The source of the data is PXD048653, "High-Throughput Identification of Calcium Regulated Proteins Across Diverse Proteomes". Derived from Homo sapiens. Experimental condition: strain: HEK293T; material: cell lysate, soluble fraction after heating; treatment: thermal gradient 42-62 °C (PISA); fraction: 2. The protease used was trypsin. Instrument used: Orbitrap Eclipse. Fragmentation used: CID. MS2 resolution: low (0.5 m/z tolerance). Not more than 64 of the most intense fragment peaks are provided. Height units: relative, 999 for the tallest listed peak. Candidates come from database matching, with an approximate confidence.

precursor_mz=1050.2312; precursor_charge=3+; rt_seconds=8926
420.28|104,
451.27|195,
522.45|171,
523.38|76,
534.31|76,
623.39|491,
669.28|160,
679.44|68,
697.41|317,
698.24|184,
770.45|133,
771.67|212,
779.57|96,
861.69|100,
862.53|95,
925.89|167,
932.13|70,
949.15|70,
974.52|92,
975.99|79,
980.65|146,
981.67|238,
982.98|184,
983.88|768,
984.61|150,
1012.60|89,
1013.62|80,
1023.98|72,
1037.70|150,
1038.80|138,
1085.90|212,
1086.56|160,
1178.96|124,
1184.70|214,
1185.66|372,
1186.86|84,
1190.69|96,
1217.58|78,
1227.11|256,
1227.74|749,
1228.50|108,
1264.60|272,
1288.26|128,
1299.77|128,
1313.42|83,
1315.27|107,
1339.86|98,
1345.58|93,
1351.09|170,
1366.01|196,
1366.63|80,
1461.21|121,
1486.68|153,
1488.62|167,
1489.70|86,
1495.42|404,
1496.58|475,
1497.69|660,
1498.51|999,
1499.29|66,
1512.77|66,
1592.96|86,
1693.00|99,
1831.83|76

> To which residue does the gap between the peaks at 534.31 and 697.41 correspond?
The gap equals 163.10 and corresponds to tyrosine (Y), which has a residue mass of 163.06.

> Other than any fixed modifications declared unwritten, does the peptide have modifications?
The answer is yes: a TMTpro tag on the N-terminus, a TMTpro tag on K8 and a TMTpro tag on K19.

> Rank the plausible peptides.
[TMTpro]-DNYPPSFK[TMTpro]YEDFGPLFTAK[TMTpro]
Probability correct: 0.99

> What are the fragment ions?
623.39 = y3, 697.41 = b3, 1227.11 = y16++, 1184.70 = y8, 451.27 = y1, 698.24 = b3 13C, 982.98 = b11++, 522.45 = y2, 925.89 = b10++, 669.28 = a3, 1086.56 = y13++, 1037.70 = y7, 980.65 = y6, 770.45 = y4, 1299.77 = y9, 420.28 = b1, 779.57 = b8++, 1012.60 = y12++, 1217.58 = y16-H2O++, 534.31 = b2, 523.38 = y2 13C, 1831.83 = b10-H2O, 679.44 = b3-H2O